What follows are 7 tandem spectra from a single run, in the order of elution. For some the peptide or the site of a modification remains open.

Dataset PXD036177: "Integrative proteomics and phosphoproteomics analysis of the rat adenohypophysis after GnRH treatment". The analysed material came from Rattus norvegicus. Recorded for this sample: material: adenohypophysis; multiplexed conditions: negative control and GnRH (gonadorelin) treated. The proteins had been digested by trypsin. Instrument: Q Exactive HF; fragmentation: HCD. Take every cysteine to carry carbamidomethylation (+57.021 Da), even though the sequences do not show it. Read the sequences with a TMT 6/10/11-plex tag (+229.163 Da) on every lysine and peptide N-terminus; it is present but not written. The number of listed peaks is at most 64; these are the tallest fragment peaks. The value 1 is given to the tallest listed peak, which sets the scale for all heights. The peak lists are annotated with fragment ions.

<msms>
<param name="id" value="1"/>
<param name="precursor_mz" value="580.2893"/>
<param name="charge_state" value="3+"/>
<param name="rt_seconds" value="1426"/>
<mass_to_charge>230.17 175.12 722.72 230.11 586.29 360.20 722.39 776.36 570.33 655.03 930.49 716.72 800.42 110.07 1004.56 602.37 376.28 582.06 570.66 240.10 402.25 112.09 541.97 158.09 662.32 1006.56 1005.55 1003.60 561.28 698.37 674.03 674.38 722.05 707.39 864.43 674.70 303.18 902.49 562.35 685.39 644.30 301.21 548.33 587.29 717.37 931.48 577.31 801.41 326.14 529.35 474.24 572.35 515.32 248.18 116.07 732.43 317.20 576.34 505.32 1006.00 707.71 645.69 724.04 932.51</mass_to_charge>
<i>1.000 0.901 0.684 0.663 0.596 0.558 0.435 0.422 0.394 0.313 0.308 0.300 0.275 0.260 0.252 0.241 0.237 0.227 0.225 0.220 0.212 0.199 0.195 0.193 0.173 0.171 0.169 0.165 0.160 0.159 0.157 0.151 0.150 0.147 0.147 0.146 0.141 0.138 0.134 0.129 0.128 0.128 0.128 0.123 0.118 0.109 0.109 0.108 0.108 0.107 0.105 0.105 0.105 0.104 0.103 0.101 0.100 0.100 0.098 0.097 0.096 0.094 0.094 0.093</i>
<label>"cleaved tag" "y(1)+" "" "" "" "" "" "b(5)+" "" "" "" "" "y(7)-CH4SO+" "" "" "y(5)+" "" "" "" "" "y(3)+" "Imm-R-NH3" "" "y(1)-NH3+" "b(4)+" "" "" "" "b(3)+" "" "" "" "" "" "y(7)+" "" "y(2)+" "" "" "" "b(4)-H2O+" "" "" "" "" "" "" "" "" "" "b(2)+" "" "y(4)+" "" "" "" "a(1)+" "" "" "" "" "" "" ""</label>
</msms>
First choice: DESTNVDM[Oxidation]SLVQR
Assignment confidence: very strong, 99%
Matched intensity: 31% | Bonds covered: 10 of 12 | Neutral mass: 1737.846 Da

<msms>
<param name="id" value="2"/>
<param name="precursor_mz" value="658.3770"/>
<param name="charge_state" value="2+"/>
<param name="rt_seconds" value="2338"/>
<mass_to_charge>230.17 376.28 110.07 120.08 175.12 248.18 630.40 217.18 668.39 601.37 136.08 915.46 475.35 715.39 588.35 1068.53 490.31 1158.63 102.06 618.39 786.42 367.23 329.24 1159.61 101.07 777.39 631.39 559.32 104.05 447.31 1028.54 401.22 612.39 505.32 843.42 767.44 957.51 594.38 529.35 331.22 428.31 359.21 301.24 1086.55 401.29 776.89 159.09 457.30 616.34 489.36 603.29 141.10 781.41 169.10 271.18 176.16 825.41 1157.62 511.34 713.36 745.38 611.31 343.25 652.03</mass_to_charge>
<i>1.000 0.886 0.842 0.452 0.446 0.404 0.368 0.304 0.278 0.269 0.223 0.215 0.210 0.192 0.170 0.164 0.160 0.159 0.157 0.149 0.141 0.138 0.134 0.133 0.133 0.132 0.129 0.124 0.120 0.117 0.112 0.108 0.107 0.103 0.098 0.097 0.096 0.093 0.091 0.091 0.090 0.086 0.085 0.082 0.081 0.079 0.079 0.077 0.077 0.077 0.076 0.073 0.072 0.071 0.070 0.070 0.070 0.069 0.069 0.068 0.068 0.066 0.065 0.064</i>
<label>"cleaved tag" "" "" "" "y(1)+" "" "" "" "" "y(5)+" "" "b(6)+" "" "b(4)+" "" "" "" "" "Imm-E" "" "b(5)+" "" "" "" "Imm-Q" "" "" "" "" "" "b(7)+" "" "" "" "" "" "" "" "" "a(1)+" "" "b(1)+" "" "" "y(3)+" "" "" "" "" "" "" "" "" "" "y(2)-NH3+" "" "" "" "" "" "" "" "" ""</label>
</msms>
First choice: EQLDAELLR
Assignment confidence: moderate, 75%
Alternative assignments: something unlisted - very weak, 25%
Neutral mass: 1314.739 Da

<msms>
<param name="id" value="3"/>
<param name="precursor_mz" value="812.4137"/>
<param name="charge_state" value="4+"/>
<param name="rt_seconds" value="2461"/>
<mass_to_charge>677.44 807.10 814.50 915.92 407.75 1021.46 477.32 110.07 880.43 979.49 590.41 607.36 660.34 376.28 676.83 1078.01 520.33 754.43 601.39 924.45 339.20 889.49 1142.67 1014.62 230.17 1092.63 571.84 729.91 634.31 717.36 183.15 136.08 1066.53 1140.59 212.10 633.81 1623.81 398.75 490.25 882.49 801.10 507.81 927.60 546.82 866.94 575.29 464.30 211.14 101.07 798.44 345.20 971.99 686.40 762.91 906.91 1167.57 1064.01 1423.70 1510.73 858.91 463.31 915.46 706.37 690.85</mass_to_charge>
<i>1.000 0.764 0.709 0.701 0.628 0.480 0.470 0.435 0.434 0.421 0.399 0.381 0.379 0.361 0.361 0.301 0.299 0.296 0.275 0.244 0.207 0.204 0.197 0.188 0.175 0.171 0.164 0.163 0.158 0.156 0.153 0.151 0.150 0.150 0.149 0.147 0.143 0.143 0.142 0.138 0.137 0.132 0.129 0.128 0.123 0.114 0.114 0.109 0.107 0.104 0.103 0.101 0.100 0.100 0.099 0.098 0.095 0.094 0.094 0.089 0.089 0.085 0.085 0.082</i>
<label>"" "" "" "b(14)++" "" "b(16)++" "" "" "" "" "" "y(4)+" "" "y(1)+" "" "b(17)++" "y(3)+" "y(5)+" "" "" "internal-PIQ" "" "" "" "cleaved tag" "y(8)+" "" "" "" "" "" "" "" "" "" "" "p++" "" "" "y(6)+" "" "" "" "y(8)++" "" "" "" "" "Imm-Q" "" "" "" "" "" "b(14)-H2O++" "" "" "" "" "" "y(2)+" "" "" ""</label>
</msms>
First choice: SPVQSADREEEEEDPNLPIQFSGSK
Assignment confidence: strong, 90%
Matched intensity: 27% | Bonds covered: 9 of 24 | Neutral mass: 3245.626 Da

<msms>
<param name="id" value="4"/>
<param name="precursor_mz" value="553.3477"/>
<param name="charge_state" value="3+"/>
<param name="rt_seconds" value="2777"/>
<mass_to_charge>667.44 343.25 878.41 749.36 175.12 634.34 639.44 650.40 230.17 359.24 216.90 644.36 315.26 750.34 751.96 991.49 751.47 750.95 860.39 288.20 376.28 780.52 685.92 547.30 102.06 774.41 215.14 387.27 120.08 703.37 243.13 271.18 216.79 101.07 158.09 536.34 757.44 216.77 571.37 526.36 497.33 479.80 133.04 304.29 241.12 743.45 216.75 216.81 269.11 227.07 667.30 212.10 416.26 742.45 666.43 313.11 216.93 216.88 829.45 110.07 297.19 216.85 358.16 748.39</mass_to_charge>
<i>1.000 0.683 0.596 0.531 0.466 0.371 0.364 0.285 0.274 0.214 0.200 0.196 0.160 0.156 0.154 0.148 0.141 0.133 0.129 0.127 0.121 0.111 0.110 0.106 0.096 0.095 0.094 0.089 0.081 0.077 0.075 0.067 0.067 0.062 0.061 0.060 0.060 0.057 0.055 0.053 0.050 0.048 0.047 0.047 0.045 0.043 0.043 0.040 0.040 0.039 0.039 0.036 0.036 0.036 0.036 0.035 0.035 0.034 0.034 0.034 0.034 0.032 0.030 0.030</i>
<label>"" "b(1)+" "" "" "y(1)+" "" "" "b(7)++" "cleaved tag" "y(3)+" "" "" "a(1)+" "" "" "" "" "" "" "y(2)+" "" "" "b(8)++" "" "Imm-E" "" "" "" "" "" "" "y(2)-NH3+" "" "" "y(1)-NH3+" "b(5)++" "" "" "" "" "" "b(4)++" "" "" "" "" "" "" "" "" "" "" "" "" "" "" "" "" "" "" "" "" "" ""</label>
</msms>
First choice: LKEELIDAIR
Assignment confidence: moderate, 75%
Alternative assignments: something unlisted - very weak, 25%
Neutral mass: 1657.021 Da

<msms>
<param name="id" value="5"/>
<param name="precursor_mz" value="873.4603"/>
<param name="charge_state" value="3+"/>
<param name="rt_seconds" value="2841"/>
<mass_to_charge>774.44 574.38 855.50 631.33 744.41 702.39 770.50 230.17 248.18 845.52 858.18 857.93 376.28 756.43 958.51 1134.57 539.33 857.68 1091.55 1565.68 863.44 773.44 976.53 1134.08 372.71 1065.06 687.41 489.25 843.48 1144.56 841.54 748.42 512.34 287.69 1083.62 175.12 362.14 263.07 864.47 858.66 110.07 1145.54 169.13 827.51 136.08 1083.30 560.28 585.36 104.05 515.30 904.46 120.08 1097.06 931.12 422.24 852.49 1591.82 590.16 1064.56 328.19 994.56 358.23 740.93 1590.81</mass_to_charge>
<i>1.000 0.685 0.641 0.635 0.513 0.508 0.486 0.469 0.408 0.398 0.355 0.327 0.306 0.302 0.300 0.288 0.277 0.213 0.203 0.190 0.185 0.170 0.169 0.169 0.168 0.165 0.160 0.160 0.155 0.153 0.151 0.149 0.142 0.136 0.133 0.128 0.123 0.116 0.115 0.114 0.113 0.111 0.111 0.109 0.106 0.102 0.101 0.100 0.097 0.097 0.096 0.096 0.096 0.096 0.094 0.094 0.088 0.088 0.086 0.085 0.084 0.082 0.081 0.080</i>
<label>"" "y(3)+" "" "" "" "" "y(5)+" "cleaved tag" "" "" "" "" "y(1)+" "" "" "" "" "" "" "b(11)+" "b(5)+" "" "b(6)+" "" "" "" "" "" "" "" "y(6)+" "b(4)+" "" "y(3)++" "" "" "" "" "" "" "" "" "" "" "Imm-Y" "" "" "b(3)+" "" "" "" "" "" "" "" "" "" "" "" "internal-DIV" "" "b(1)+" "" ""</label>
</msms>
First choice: QNLYDLDEDDDIVAPVPTK
Assignment confidence: very strong, 99%
Matched intensity: 24% | Bonds covered: 10 of 18 | Neutral mass: 2617.359 Da

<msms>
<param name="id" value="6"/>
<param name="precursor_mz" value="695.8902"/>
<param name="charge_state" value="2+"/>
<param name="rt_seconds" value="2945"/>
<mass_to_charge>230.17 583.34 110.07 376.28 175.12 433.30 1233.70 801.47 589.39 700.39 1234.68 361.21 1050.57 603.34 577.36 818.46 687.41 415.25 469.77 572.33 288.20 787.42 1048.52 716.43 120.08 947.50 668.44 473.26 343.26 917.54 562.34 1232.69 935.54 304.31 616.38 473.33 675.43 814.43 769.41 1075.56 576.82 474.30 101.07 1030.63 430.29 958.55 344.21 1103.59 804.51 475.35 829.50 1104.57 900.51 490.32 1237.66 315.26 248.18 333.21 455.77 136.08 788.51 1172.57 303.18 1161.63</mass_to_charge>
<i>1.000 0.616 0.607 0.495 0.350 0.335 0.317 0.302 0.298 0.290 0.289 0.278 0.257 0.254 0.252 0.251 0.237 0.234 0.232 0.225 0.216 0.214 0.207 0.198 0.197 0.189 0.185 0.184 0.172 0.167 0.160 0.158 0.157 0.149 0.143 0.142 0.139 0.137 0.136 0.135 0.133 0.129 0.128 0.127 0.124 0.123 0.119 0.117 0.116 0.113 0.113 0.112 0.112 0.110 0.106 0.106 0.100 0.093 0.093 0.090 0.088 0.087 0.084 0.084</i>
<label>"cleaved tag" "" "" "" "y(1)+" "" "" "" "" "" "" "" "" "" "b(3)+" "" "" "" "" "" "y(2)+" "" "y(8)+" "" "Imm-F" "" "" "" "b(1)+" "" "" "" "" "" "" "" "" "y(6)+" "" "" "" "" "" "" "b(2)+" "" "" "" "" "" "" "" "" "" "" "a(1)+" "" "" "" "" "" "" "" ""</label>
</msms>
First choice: ISFPWNEIR
Assignment confidence: moderate, 65%
Alternative assignments: something unlisted - very weak, 35%
Neutral mass: 1389.766 Da
Likely co-fragmented peptide: MLEILEGK, 2+, precursor 695.93. Ions: 376.28 [y(1)+], 433.30 [y(2)+], 474.30 [b(2)+], 562.34 [y(3)+], 603.34 [b(3)+], 675.43 [y(4)+], 716.43 [b(4)+], 788.51 [y(5)+], 958.55 [b(6)+], 1030.63 [y(7)+]

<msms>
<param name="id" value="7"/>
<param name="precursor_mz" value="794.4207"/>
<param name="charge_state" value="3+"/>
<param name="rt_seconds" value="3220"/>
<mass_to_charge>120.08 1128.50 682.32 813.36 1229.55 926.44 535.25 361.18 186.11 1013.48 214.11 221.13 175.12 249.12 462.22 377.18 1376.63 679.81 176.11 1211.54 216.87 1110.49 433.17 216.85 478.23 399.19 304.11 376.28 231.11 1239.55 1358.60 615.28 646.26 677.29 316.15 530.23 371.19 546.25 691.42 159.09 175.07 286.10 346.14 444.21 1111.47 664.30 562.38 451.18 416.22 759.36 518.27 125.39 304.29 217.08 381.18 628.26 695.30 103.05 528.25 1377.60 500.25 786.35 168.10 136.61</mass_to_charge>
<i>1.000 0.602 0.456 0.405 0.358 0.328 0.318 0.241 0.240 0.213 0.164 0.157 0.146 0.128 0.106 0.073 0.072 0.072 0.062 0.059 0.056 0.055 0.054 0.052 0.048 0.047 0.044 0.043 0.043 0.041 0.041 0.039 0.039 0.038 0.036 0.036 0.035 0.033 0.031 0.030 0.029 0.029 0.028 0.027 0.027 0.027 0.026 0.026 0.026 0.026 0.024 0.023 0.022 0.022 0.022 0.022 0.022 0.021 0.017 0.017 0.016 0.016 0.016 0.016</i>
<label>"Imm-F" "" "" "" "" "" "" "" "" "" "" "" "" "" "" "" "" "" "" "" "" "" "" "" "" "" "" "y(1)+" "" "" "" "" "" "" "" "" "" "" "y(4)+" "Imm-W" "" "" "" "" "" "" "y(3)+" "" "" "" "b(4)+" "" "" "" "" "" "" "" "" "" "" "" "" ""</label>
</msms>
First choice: GSSGPEANVFSEWLESVK
Assignment confidence: very weak, 25%
Alternative assignments: PAPCALCPGRWALRSDAPR via the M+1 peak - very weak, 5%; something unlisted - moderate, 70%
Neutral mass: 2380.240 Da